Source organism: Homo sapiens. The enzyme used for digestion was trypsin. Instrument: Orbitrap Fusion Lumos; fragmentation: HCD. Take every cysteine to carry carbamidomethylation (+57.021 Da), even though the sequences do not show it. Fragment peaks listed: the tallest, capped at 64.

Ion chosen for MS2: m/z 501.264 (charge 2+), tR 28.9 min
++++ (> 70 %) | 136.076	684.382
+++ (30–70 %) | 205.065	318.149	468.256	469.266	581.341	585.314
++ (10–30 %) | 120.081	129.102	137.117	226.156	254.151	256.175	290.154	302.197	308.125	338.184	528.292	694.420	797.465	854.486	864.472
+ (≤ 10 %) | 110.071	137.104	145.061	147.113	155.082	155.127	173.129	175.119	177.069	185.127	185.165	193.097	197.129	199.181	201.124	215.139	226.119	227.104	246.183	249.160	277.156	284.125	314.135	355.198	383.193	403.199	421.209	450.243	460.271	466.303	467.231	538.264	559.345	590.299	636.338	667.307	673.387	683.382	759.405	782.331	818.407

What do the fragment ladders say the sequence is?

The precursor's neutral mass is 1000.513 Da, given m/z 501.264 and charge 2+.

The y ions, taken from the C-terminus, build up from water plus a proton (19.018):
y1 155.127: +136.109 = K(+8.01)
y2 302.197: +147.070 = F
y4 528.292: +226.095 = a gap, perhaps E + P
y5 585.314: +57.022 = G
y6 684.382: +99.068 = V
y7 797.465: +113.083 = L/I
y8 854.486: +57.021 = G
Intact peptide (MH+) less the final y ion: 147.03 = M(+15.99)

With a proton (1.007) as the starting point, the b ladder from the N-terminus reads:
b2 205.065: +204.058 = a gap, perhaps G + M(+15.99)
b3 318.149: +113.084 = L/I

So far the sequence reads M(ox)GLVG<gap 226.095>FK(+8), with masses in place of the unread parts. I and L are not distinguished.

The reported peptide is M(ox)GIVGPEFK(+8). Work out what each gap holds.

226.095 = PE (calculated 226.095)
The peptide's calculated mass is 1000.514 Da.

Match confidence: very high, 99%
Fragment annotation:
mz,ion
155.13,y1
302.20,y2
528.29,y4
585.31,y5
684.38,y6
797.47,y7
854.49,y8
205.07,b2
318.15,b3
137.12,y1-18
254.15,b3-64
636.34,b7-64
177.07,a2
290.15,a3
469.27,p-64(2+)
284.13,int. GPE
383.19,int. VGPE
120.08,Imm-F